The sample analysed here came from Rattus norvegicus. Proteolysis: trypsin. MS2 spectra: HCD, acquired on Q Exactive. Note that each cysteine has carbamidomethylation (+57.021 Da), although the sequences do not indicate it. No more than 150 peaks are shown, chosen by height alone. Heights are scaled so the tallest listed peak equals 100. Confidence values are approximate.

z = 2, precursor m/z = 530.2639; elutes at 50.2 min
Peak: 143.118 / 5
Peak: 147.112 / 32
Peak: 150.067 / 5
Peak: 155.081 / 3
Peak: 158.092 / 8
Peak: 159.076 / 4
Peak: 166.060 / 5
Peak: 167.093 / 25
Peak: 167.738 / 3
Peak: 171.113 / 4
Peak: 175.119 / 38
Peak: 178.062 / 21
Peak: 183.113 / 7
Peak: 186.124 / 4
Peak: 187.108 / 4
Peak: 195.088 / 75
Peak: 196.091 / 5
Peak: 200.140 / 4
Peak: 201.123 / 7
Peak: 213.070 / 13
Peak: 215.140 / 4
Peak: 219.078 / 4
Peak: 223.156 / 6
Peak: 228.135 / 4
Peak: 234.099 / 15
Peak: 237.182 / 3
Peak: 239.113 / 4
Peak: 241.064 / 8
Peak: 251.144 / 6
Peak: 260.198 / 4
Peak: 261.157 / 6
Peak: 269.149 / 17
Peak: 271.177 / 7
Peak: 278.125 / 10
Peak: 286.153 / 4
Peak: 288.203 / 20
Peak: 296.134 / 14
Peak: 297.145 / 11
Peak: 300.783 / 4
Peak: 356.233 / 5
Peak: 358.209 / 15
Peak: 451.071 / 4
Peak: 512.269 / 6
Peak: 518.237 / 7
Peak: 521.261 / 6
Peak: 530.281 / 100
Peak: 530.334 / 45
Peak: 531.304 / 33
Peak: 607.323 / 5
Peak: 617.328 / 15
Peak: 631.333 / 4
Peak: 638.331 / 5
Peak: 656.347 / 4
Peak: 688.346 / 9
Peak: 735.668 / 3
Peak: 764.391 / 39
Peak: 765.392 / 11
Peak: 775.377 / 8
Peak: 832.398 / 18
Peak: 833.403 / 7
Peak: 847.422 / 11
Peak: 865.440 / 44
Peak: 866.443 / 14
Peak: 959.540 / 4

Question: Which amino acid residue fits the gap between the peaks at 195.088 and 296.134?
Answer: Peak-to-peak difference 101.046; matches threonine (T), residue mass 101.048.

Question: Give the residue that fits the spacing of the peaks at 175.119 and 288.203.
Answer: The spacing comes out at 113.084. That corresponds to leucine or isoleucine (L/I), residue mass 113.084.

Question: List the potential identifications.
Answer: GHTFAEELR (confident, 99%)

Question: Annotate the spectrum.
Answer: 158.092 (y1-NH3), 167.093 (a2), 175.119 (y1), 195.088 (b2), 196.091 (b2 13C), 239.113 (internal-HT), 271.177 (y2-NH3), 278.125 (b3-H2O), 288.203 (y2), 296.134 (b3), 521.261 (parent-H2O++), 617.328 (y5), 764.391 (y6), 765.392 (y6 13C), 847.422 (y7-H2O), 865.440 (y7), 866.443 (y7 13C)